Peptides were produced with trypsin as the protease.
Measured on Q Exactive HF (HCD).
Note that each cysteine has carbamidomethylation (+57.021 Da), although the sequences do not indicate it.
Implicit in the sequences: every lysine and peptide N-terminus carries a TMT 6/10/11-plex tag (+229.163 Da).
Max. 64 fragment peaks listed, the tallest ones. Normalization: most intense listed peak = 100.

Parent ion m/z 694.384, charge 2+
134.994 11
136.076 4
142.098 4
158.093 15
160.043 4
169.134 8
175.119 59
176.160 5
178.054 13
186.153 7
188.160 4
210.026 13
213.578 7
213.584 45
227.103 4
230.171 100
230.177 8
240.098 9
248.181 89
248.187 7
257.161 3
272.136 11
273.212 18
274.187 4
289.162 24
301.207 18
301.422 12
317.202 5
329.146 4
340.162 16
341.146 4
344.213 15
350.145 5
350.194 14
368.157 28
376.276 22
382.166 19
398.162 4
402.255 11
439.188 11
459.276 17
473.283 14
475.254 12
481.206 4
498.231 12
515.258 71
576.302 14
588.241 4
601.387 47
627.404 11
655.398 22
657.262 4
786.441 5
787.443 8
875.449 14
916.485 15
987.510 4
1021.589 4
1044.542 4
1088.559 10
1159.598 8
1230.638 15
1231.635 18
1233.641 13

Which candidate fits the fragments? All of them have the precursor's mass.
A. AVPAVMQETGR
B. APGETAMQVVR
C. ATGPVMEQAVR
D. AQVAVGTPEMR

Which one? C, ATGPVMEQAVR.

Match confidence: high
Peak annotations:
mz,ion
175.12,y1 +R
274.19,y2 +V
473.28,y4 +QA
301.21,b1 +A
402.26,b2 +T
459.28,b3 +G
655.40,b5 +PV
786.44,b6 +M
158.09,y1-NH3
257.16,y2-NH3
273.21,a1
627.40,a5
230.17,intact tag